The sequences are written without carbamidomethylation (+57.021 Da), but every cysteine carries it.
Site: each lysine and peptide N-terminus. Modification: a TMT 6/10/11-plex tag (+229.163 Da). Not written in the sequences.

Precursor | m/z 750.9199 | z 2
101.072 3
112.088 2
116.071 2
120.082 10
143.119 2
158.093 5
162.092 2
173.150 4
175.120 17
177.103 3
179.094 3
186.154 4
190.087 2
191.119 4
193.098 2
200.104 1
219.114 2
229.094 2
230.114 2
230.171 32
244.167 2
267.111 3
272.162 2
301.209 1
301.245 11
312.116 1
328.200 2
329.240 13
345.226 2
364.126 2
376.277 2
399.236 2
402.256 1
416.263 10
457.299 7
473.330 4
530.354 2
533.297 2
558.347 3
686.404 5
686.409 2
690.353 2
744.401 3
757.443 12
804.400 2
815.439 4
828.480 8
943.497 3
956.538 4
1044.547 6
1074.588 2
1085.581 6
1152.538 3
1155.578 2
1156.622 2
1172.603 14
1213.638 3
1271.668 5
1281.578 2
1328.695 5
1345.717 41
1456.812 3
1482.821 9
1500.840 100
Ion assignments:
175.12	y1
345.23	y3
416.26	y4
744.40	y7
815.44	y8
943.50	y9
1044.55	y10
1172.60	y11
329.24	b1
457.30	b2
558.35	b3
686.40	b4
757.44	b5
828.48	b6
956.54	b7
1085.58	b8
1156.62	b9
1213.64	b10
158.09	y1-NH3
328.20	y3-NH3
399.24	y4-NH3
1155.58	y11-NH3
301.25	a1
530.35	a3
1500.84	precursor
101.07	Imm-Q
112.09	Imm-R-NH3
230.17	cleaved tag
Hits:
  VQTQAAQEAGIR, 99%
Mods: only the fixed ones
Chemical formula: C60[13C]4H110N19[15N]O21
Monoisotopic mass: 1499.8259 Da
Bonds covered: 11 of 11
Observed mass: 1499.825 Da
Stretches of unproven order: none

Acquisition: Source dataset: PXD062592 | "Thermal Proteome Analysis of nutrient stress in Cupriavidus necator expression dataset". Derived from Cupriavidus necator H16. The sample: strain: H16; material: cells. The sample was digested using trypsin. MS used: Q Exactive. These are deconvoluted peaks, so an ion of higher charge, the precursor included, can appear at its 1+ m/z.